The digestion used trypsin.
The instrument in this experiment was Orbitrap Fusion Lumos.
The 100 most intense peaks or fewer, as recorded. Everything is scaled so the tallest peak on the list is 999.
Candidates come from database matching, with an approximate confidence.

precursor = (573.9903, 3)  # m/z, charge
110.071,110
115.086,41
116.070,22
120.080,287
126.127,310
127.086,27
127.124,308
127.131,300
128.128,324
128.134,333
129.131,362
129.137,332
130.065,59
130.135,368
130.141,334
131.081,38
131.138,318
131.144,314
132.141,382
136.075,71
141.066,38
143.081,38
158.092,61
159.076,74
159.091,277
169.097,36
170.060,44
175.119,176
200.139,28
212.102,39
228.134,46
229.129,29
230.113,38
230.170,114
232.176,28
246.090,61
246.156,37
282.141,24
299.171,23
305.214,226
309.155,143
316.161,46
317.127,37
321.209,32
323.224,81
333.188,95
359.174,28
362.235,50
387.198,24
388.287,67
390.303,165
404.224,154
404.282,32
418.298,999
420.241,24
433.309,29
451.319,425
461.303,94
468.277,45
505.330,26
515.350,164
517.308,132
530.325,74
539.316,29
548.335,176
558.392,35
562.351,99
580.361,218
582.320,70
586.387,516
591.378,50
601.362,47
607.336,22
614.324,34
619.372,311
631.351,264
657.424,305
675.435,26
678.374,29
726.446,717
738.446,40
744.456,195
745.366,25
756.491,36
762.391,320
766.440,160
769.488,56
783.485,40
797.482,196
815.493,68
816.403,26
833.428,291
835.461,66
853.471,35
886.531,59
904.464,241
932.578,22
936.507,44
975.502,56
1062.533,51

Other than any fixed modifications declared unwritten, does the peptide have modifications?
Yes, as follows: a TMTpro tag on the N-terminus and a TMTpro tag on K10.

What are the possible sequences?
[+304.2071]-GVSAFSTWEK[+304.2071]
Confidence: 99%

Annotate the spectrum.
y1 at 451.32, y2 at 580.36, b1 at 362.24, b2 at 461.30, b3 at 548.34, b4 at 619.37, b5 at 766.44, b6 at 853.47, y2-18 at 562.35, b3-18 at 530.33, b4-18 at 601.36, b6-18 at 835.46, b7-18 at 936.51, a2 at 433.31, a4 at 591.38, a5 at 738.45, Imm-F at 120.08, Imm-W at 159.09, tag ion at 305.21, reporter at 126.13, reporter at 127.12, reporter at 127.13, reporter at 128.13, reporter at 128.13, reporter at 129.13, reporter at 129.14, reporter at 130.14, reporter at 130.14, reporter at 131.14, reporter at 131.14, reporter at 132.14
Likely also present: [+304.2071]-IPAASAAAMNLASAR, charge 3, m/z 573.66; its peaks: y1 at 175.12, y2 at 246.16, y3 at 333.19, y4 at 404.22, b2 at 515.35, y5 at 517.31, b3 at 586.39, y6 at 631.35, b4 at 657.42, b5 at 744.46, y7 at 762.39, b6 at 815.49, y8 at 833.43, b7 at 886.53, y9 at 904.46, y10 at 975.50, y11 at 1062.53